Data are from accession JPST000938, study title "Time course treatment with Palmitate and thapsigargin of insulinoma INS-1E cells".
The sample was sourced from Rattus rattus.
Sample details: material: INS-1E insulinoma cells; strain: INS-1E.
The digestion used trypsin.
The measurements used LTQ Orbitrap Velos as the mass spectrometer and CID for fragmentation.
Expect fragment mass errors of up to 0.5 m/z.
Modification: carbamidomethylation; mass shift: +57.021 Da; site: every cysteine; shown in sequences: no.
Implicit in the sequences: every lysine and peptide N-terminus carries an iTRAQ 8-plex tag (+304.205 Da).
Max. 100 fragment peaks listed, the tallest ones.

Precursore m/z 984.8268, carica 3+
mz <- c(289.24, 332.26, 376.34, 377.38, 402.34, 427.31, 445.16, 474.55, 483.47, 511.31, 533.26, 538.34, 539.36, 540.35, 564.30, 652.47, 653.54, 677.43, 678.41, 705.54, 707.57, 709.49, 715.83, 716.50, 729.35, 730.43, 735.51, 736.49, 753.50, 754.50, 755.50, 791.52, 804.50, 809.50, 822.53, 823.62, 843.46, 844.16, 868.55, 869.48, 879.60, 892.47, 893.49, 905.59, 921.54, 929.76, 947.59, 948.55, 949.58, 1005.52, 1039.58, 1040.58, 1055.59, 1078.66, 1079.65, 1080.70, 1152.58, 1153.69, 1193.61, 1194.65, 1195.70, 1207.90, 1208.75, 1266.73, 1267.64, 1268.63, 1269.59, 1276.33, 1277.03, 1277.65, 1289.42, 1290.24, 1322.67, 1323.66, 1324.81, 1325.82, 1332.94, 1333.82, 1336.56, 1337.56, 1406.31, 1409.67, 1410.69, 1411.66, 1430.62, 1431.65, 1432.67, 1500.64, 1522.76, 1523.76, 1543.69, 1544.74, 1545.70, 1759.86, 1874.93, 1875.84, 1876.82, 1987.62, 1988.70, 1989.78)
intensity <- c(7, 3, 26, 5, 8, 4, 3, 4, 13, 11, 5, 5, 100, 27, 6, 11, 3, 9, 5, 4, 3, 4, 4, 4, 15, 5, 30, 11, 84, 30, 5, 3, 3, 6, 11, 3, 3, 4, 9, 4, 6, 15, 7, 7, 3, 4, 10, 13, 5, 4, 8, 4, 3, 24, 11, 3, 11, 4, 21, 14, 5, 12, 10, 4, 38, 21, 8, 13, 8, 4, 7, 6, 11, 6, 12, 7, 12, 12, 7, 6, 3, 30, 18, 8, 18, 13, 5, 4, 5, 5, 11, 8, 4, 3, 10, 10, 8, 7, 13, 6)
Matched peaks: {"y3 +GGR": 289.24, "y4 +I": 402.34, "y6 +IH": 652.47, "y7 +T": 753.50, "y8 +D": 868.55, "y9^2+ +P": 483.47, "y10 +L": 1078.66, "y11 +D": 1193.61, "y12 +E": 1322.67, "y13 +S": 1409.67, "y13^2+": 705.54, "y14 +L": 1522.76, "y15^2+ +Y": 843.46, "b1 +A": 376.34, "b4 +YPV": 735.51, "b5 +S": 822.53, "b6 +G": 879.60, "b7 +C": 1039.58, "b8 +L": 1152.58, "b9 +D": 1267.64, "b10 +Y": 1430.62, "b11 +L": 1543.69, "b13 +SE": 1759.86, "b14 +D": 1874.93, "b20^2+": 1276.33, "b21^2+ +I": 1332.94, "y9-18": 947.59, "b5-18": 804.50, "a2": 511.31, "y5 or b2": 539.36, "y9-17 or y17-18^2+": 948.55, "y22^2+ or b19^2+": 1207.90, "y6 isotope": 653.54, "y7 isotope": 754.50, "b5 isotope": 823.62, "y8 isotope": 869.48, "b7 isotope": 1040.58, "y10 isotope": 1079.65, "b8 isotope": 1153.69, "y11 isotope": 1194.65, "b9 isotope": 1268.63, "y13 isotope": 1410.69, "b10 isotope": 1431.65, "y14 isotope": 1523.76, "b11 isotope": 1544.74, "b14 isotope": 1875.84}
Proposed sequence: AYPVSGCLDYLSEDLPDTIHIGGR
Estimated confidence: very high
Chemical formula: C123[13C]7H202N33[15N]O42S
Theoretical neutral mass: 2951.4642 Da
Precursor mass error: -1.9 ppm
Cleavages seen: 18 of 23
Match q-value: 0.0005
Protein: Death-inducer obliterator 1 (Dido1, A0A8I5ZXE0)
Protein positions: 1070-1093
Neutral mass: 2951.459 Da
Stretches of unproven order: Y2-V4, I19-H20, G22-R24